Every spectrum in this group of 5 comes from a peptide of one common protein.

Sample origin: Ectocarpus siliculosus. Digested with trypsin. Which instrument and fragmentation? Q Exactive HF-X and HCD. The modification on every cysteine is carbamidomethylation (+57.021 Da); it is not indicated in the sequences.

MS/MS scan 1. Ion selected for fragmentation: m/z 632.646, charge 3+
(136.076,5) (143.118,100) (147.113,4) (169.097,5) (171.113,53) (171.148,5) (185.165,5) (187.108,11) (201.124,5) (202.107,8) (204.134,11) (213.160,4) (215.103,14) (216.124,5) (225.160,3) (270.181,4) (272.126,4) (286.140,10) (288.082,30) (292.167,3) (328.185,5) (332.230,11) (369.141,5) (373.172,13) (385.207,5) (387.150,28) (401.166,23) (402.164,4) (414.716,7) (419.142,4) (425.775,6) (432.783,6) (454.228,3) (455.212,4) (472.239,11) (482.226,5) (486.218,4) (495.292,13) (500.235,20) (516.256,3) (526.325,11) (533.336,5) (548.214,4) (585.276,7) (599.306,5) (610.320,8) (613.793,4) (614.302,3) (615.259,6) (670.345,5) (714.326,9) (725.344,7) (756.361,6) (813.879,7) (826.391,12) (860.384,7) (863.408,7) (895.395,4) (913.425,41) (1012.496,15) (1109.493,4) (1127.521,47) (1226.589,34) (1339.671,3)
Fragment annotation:
y1 +K 147.113
y2 +G 204.134
y3 +K 332.230
y4 +Y 495.292
y5 +D 610.320
y6 +D 725.344
y7 +T 826.391
y8 +S 913.425
y9 +V 1012.496
y10 +D 1127.521
y11 +V 1226.589
y11 2+ 613.793
y12 +I 1339.671
y14 2+ +GD 756.361
y15 2+ +D 813.879
y16 2+ +V 863.408
b2 +AV 171.113
b3 +V 270.181
b4 +D 385.207
b7 +GDI 670.345
y2-NH3 187.108
a2 143.118
internal IV-CO 185.165
internal IV 213.160
internal VD 215.103
internal VDG 272.126
internal GDI 286.140
internal DGD 288.082
internal YK 292.167
internal DIV 328.185
internal VDGD 387.150
internal DGDI 401.166
internal STDD 419.142
Imm-Y 136.076
Proposed peptide: AVVDGDIVDVSTDDYKGK
Confidence in the match: firm, 98%

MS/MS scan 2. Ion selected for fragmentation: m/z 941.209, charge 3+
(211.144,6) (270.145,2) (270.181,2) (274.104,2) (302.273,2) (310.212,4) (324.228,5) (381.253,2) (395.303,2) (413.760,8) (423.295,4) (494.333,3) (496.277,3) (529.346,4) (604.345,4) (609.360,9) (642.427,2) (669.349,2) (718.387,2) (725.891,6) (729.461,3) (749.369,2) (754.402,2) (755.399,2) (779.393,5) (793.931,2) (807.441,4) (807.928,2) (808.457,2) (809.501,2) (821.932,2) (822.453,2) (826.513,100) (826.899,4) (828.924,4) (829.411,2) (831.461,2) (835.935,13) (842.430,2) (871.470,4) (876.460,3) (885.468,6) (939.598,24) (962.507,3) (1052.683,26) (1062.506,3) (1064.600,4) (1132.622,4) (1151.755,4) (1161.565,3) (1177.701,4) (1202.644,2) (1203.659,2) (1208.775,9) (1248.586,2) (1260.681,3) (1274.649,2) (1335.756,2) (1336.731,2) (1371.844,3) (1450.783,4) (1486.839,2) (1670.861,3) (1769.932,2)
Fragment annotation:
y5 529.346
y6 +L 642.427
y7 +S 729.461
y8 +P 826.513
y8 2+ 413.760
y9 +I 939.598
y10 +L 1052.683
y11 +V 1151.755
y12 +G 1208.775
y13 +Y 1371.844
b2 +IP 211.144
b3 +L 324.228
b4 +V 423.295
b5 +A 494.333
b6 +D 609.360
b10 1064.600
b13 +ISA 1335.756
b14 +D 1450.783
b14 2+ 725.891
b16 +YG 1670.861
b16 2+ 835.935
b17 +V 1769.932
b17 2+ 885.468
b17-H2O 2+ 876.460
a4 395.303
internal GVL 270.181
internal SAD 274.104
internal PLV 310.212
internal PLVAD 496.277
Proposed peptide: IPLVADPTKEISADYGVLIPSLGIALR
Confidence in the match: firm, 99%

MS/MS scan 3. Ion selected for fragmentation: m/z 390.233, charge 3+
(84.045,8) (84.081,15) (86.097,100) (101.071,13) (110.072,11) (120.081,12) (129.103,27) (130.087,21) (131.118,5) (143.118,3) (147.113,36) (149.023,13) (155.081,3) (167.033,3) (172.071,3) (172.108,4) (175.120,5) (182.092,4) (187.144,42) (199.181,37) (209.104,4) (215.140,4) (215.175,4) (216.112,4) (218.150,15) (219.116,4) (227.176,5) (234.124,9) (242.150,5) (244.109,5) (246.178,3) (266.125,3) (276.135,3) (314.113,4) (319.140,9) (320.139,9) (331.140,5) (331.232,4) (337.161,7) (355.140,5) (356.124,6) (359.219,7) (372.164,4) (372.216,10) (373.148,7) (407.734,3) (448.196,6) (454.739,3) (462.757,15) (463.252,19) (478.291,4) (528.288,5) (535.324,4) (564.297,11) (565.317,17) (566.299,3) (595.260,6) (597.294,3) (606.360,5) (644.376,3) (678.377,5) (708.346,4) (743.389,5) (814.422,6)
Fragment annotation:
y1 +K 147.113
y2 +A 218.150
y3 +L 331.232
y5 +QF 606.360
y6 2+ +H 372.216
y7 2+ +A 407.734
b2 +LI 227.176
y1-H2O 129.103
y1-NH3 130.087
y8-NH3 2+ 463.252
a2 199.181
internal AH 209.104
internal IQ 242.150
internal HQ 266.125
internal QF 276.135
internal QAH 337.161
Imm-Q-NH3 84.045
Imm-K-NH3 84.081
Imm-L/I 86.097
Imm-Q 101.071
Imm-H 110.072
Imm-F 120.081
Proposed peptide: LIQAHQFLAK
Confidence in the match: firm, 99%

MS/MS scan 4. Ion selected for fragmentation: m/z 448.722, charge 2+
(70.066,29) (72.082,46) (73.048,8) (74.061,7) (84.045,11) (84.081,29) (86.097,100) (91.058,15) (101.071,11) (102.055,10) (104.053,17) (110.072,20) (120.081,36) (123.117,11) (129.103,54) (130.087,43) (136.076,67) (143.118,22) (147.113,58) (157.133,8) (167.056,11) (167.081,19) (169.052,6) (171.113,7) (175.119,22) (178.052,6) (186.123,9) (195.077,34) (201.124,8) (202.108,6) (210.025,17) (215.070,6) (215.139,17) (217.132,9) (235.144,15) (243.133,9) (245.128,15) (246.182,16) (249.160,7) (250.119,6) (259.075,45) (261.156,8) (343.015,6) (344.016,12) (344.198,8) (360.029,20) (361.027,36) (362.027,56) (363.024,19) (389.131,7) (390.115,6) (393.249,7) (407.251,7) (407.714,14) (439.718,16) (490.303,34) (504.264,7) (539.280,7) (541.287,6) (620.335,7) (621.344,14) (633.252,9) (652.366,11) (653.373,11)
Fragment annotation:
y1 +K 147.113
y2 +V 246.182
y3 +F 393.249
y4 +P 490.303
y5 +M 621.344
y1-H2O 129.103
y1-NH3 130.087
b2-NH3 259.075
b3-H2O 389.131
b3-NH3 390.115
b5-H2O 633.252
a1 101.071
parent-H2O 2+ 439.718
internal PFV 344.198
Imm-P 70.066
Imm-V 72.082
Imm-Q-NH3 84.045
Imm-K-NH3 84.081
Imm-M 104.053
Imm-F 120.081
Proposed peptide: QM[+15.9949]MPFVK
Confidence in the match: firm, 99%

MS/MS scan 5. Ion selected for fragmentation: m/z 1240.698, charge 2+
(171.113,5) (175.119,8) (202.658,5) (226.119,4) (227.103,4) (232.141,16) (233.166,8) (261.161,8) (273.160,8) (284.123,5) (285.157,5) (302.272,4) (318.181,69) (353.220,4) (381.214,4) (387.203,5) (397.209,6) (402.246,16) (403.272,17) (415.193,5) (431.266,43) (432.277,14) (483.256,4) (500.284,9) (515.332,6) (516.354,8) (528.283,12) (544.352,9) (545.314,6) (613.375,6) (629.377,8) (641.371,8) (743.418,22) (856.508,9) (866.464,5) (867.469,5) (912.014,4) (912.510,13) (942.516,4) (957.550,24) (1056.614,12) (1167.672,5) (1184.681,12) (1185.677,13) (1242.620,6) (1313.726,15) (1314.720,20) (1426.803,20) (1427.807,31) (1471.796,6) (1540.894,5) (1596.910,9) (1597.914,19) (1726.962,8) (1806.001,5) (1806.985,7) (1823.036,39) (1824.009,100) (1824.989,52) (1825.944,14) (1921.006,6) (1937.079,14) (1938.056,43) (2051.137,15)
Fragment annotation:
y1 +R 175.119
y2 +G 232.141
y4 +GI 402.246
y5 +L 515.332
y6 +N 629.377
y7 +N 743.418
y8 +I 856.508
y9 +T 957.550
y10 +V 1056.614
y11 +Q 1184.681
y12 +E 1313.726
y13 +L 1426.803
y15 +GI 1596.910
y17 2+ +PE 912.014
b2 +GL 171.113
b3 +F 318.181
b4 +I 431.266
b5 +I 544.352
b11 1167.672
y17-NH3 1806.001
b6-NH3 641.371
b8-NH3 867.469
a4 403.272
a5 516.354
internal PE 227.103
internal LF-CO 233.166
internal LF 261.161
internal PEG 284.123
internal NLG 285.157
internal PEGI 397.209
y11 13C 1185.677
y12 13C 1314.720
y13 13C 1427.807
Proposed peptide: GLFIINPEGILEQVTINNLGIGR
Confidence in the match: firm, 99%

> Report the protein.
thioredoxin-dependent peroxiredoxin (PRX2, D7G6K3).

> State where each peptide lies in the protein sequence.
AVVDGDIVDVSTDDYKGK (87-104), IPLVADPTKEISADYGVLIPSLGIALR (169-195), GLFIINPEGILEQVTINNLGIGR (196-218), LIQAHQFLAK (226-235), QMMPFVK (312-318).

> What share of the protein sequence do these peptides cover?
85 of 386 residues; coverage 22%.